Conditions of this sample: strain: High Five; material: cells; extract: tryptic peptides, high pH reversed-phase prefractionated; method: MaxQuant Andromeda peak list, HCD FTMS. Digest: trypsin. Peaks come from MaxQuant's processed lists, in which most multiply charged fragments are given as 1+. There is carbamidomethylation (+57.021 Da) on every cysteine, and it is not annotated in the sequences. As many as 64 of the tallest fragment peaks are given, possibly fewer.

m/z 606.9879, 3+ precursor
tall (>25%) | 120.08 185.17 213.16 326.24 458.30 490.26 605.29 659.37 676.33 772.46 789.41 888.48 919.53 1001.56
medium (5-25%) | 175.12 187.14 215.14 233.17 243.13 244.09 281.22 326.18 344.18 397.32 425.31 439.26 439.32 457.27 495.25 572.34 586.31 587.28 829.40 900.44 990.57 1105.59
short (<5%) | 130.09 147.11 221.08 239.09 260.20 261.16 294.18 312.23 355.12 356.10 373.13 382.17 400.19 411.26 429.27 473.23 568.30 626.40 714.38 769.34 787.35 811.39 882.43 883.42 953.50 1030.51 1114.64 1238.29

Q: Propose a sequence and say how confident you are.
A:
* IETIEQDAFLSNPTLK (high, 99%)

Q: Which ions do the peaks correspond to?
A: imm F = 120.08; y1-17 = 130.09; y1 = 147.11; a2 = 215.14; internal-FL-28 = 233.17; b2 = 243.13; internal-QD = 244.09; y2 = 260.20; internal-FL = 261.16; b3-18 = 326.18; b3 = 344.18; internal-EQD-18 = 355.12; internal-EQD = 373.13; internal-SNPT = 400.19; a4 = 429.27; b4-18 = 439.26; b4 = 457.27; y4 = 458.30; internal-ETIE = 473.23; b5-18 = 568.30; y5 = 572.34; b5 = 586.31; y6 = 659.37; y7 = 772.46; b7-18 = 811.39; b7 = 829.40; b8-18 = 882.43; b8-17 = 883.42; b8 = 900.44; y8 = 919.53; y9 = 990.57; y10 = 1105.59

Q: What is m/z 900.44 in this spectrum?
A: Identity of m/z 900.44: b8 - the first 8 residues (IETIEQDA), charge 1+.

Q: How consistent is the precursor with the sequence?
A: By calculation the m/z is 606.9876, which means an error of +0.4 ppm.